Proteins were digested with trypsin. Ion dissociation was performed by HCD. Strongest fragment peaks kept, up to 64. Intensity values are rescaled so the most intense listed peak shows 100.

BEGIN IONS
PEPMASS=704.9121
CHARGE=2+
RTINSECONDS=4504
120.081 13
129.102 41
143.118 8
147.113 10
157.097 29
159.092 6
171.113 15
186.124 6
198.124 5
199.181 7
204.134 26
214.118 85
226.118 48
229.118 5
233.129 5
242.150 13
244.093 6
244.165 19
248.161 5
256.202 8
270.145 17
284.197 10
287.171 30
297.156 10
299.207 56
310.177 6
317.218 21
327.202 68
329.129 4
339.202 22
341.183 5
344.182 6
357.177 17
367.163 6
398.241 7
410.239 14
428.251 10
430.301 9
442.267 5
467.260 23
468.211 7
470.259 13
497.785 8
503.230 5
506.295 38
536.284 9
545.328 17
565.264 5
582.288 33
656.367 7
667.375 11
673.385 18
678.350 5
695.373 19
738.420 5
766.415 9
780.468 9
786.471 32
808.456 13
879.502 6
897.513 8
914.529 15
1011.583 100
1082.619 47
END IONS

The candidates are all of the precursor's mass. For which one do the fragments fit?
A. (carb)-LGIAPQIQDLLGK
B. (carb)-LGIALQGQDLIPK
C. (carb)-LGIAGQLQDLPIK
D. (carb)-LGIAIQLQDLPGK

Answer: A, (carb)-LGIAPQIQDLLGK. For the b and y ions, the match counts are 15 for A, 9 for B, 8 for C and 9 for D.

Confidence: near certain
Matched peaks:
129.102,a1
143.118,internal-GI-CO
147.113,y1
157.097,b1
171.113,internal-GI
186.124,a2
198.124,internal-PQ-CO
204.134,y2
214.118,b2
226.118,internal-PQ
229.118,internal-DL
242.150,internal-QI
244.093,internal-QD
284.197,internal-LLG
297.156,internal-APQ
299.207,a3
317.218,y3
327.202,b3
339.202,internal-PQI
357.177,internal-IQD
398.241,b4
410.239,internal-IAPQ
430.301,y4
467.260,internal-PQIQ
470.259,internal-IQDL
497.785,y9-NH3²⁺
506.295,y9²⁺
545.328,y5
582.288,internal-PQIQD
656.367,y6-NH3
673.385,y6
695.373,internal-PQIQDL
786.471,y7
914.529,y8
1011.583,y9
1082.619,y10